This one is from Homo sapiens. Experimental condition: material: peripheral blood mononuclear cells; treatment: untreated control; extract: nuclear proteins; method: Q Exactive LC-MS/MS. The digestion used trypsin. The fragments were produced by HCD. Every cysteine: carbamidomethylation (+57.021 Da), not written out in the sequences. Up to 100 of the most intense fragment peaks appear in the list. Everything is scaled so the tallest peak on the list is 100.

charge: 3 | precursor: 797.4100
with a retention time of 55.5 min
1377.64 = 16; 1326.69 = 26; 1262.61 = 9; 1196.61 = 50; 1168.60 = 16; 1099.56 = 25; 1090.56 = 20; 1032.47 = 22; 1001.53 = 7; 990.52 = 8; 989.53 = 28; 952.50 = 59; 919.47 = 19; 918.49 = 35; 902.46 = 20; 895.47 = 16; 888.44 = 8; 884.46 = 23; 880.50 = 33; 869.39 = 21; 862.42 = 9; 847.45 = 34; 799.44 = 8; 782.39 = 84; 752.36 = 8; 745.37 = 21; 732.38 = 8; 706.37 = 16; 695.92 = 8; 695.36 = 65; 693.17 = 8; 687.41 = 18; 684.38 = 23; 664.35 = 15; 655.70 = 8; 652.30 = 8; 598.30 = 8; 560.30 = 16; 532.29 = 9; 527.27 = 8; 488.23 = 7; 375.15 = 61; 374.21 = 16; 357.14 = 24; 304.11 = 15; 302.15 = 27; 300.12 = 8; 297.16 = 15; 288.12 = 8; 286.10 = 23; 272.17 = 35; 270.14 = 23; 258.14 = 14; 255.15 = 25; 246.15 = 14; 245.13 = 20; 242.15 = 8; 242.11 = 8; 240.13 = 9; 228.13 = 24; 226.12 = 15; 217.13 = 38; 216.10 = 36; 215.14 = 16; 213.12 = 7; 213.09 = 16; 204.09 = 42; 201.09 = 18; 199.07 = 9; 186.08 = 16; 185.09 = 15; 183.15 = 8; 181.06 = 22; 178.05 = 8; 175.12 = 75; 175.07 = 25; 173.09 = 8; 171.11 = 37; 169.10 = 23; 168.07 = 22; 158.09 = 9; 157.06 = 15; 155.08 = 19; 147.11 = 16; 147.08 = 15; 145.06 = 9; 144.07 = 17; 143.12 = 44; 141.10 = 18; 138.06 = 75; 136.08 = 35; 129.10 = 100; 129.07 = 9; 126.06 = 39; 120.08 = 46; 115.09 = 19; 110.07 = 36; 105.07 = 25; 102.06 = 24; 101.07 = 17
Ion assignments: immonium Q = 101.07; immonium E = 102.06; immonium H = 110.07; immonium F = 120.08; a2 = 147.08; b2-H2O = 157.06; y1-NH3 = 158.09; b2 = 175.07; y1 = 175.12; int GIS-H2O = 240.13; int GIS = 258.14; b3-H2O = 286.10; int SEA = 288.12; int PAQ = 297.16; int PFG = 302.15; b3 = 304.11; b4-H2O = 357.14; b4 = 375.15; b5 = 488.23; y4 = 527.27; y5 = 598.30; y6 = 695.36; b7 = 745.37; y7 = 782.39; b17-NH3++ = 888.44; y8 = 895.47; y9 = 952.50; y10 = 1099.56; y11 = 1196.61
Rank 1: SSEAIKESSKFPFGISPAQSHR (confident)
Modifications: none | Chemical formula: C105H164N30O34 | Calculated mass: 2389.2026 Da | Bond coverage: 14 of 21 | Protein's organism: Homo sapiens | Measured neutral mass: 2389.208 Da | Residues whose order the peaks leave open: K6-E7, S8-F11, Q19-H21
Looks chimeric with: SQDGDTAACSLIQAR [z=2] - b2 = 216.10; y2 = 246.15; y3 = 374.21; y6 = 687.41; y8 = 918.49; y12 = 1262.61; y13 = 1377.64